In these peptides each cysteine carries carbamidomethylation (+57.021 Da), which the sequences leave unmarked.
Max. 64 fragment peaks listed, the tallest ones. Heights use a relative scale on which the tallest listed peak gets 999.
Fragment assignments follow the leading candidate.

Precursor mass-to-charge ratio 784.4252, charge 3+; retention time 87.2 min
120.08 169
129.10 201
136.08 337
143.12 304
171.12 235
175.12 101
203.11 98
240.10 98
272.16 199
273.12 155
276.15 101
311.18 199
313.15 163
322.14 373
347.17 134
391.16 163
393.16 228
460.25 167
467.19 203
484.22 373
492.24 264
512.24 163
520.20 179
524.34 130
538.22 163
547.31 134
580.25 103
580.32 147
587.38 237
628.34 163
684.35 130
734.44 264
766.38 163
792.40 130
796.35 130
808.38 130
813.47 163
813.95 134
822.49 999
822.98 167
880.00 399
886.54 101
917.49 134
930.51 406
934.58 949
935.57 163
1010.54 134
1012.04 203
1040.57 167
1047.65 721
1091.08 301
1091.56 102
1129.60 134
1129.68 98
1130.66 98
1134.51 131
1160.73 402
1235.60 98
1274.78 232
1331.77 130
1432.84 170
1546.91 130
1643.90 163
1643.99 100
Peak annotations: y5 at 587.38 | y6 at 734.44 | y8 at 934.58 | y9 at 1047.65 | y9 2+ at 524.34 | y10 at 1160.73 | y11 at 1274.78 | y13 at 1432.84 | y14 at 1546.91 | y15 2+ at 822.49 | y16 2+ at 880.00 | y17 2+ at 930.51 | y18 2+ at 1012.04 | y19 2+ at 1040.57 | y20 2+ at 1091.08 | b3 at 272.16 | b5 at 492.24 | y1-H2O at 129.10 | y15-H2O 2+ at 813.47 | y15-NH3 2+ at 813.95 | b4-H2O at 311.18 | a2 at 143.12 | internal NTG at 273.12 | internal TGY at 322.14 | internal FQA at 347.17 | internal LFQA at 460.25 | internal PNTGN at 484.22 | Imm-F at 120.08 | Imm-Y at 136.08
Potential peptides: {"AVTGYTDPNTGNIISLFQALKK": 0.99}
Formula: C106H171N27O33
Calculated monoisotopic mass: 2350.2533 Da
Precursor mass error: +0.2 ppm
Explained intensity: 65%
Stretches of unproven order: A1-V2, T10-G11, S15-L16, Q18-K22

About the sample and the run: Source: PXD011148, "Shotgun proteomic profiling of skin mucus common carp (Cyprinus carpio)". Source organism: Cyprinus carpio. Sample conditions: material: skin mucus; treatment: Ichthyophthirius multifiliis exposure by cohabitation; time: 9 days post-exposure; group: exposed 9 days. Proteolysis was carried out with trypsin. The measurements were made on TripleTOF 5600.